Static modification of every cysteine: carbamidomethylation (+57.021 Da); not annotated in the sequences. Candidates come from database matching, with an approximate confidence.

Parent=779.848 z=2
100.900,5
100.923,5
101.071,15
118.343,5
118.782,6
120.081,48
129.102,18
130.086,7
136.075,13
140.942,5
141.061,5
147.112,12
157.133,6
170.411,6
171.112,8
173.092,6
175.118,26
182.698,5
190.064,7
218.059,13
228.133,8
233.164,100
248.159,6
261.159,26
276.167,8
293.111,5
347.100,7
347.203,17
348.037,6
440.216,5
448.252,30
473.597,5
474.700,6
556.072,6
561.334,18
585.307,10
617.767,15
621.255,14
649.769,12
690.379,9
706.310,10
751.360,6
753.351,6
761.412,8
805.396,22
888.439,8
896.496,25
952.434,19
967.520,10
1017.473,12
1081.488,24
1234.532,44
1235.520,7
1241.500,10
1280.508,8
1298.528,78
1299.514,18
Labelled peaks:
- 175.118: y1 +R
- 276.167: y2 +T
- 347.203: y3 +A
- 448.252: y4 +T
- 561.334: y5 +L
- 690.379: y6 +E
- 805.396: y7 +D
- 952.434: y8 +M[+15.9949]
- 1081.488: y9 +E
- 1241.500: y10 +C
- 621.255: y10(2+)
- 1298.528: y11 +G
- 649.769: y11(2+)
- 706.310: y12(2+) +I
- 261.159: b2 +FI
- 888.439: y8-CH4SO
- 1234.532: y11-CH4SO
- 1280.508: y11-H2O
- 617.767: y11-CH4SO(2+)
- 233.164: a2
- 171.112: internal IG
- 173.092: internal TA
- 190.064: internal GC-CO
- 218.059: internal GC
- 347.100: internal GCE
- 120.081: imm F
Proposed peptides:
- FIGCEM[+15.9949]DELTATR 99%
Chemical formula: C64H103N17O24S2 | Calculated mass: 1557.6803 Da | Explained intensity: 69% | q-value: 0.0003 | Neutral mass: 1557.681 Da

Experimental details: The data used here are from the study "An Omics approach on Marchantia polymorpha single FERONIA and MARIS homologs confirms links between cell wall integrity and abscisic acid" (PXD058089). The sample derives from Marchantia polymorpha. The sample: run type: fraction series; material: thallus with rhizoids; pooled conditions: Tak-1, Tak-2, Mpfer-1, Mpmri-1; extract: strong cation exchange fractionation; fraction: SCX fraction 5. Cleaved with trypsin. MS instrument: Q Exactive Plus | fragmentation: HCD.